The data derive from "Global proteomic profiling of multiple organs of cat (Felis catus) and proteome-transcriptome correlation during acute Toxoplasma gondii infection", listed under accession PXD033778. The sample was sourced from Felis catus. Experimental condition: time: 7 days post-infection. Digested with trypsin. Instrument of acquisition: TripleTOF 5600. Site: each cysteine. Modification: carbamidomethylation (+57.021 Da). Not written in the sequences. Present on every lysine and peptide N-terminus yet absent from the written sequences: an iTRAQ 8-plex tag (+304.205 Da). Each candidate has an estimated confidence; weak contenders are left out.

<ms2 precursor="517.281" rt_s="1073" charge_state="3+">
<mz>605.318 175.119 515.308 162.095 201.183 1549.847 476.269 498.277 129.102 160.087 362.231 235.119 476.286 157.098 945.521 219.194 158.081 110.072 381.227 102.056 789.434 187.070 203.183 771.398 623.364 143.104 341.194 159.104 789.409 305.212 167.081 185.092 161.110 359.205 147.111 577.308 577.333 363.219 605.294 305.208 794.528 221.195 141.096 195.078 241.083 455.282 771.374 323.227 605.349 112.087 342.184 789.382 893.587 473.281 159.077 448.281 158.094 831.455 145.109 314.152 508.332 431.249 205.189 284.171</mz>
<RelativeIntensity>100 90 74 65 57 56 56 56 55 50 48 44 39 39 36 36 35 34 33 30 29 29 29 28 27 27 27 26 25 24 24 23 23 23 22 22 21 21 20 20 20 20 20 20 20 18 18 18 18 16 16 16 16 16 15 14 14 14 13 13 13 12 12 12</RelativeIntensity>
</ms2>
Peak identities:
| m/z | ion |
|---|---|
| 175.12 | y1+ |
| 515.31 | y4+ |
| 381.23 | y6++ |
| 945.52 | y8+ |
| 362.23 | b1+ |
| 476.27 | b2+ |
| 605.32 | b3+ |
| 789.41 | b5+ |
| 158.09 | y1-NH3+ |
| 498.28 | y4-NH3+ |
| 831.46 | y7-NH3+ |
| 771.40 | b5-H2O+ |
| 448.28 | a2+ |
| 577.33 | a3+ |
| 1549.85 | parent+ |
| 341.19 | internal PSR |
| 102.06 | E immonium |
| 112.09 | R-NH3 immonium |
| 305.21 | whole tag |
What it could be:
* GNEPSFVPSRR: 99%
Modified residues: only the fixed ones
Chemical formula: C60[13C]7H108N21[15N]O20
Matched intensity: 40%
Bond coverage: 6 of 10
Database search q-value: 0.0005
From protein: Myosin heavy chain 11 (MYH11, A0ABI7XLU1)
Position in protein: 1938-1948
Organism: Felis catus
Precursor neutral mass: 1548.821 Da
Residues whose order the peaks leave open: P4-S5, F6-V7, P8-R10